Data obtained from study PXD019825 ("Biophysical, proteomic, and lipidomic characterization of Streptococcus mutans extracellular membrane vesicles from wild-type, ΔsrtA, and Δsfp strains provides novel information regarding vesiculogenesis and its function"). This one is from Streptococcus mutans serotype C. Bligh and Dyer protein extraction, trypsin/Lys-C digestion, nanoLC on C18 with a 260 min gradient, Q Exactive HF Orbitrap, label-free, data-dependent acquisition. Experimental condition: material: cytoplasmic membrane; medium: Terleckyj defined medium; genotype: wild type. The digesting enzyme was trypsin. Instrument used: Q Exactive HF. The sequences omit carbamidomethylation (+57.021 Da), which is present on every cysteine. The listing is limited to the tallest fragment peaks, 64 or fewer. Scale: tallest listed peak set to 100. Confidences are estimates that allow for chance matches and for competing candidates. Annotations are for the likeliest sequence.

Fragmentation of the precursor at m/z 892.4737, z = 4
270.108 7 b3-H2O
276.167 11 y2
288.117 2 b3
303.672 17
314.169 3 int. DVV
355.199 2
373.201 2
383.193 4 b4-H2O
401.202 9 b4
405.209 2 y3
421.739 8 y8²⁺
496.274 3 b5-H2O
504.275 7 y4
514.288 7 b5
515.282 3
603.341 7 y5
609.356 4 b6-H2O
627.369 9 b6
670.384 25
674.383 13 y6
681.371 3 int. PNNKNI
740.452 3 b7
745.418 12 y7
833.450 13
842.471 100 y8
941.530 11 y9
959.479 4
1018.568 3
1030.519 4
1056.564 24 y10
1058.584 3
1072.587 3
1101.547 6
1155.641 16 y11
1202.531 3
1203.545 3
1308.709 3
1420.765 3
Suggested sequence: AESIIILPNNKNIFMAAQSAADVVDVPAAVVETR (confidence 90%)
Molecular formula: C157H260N42O50S
Error: -4.4 ppm
Observed mass: 3565.866 Da
Stretches of unproven order: A1-S3, P8-V23, T33-R34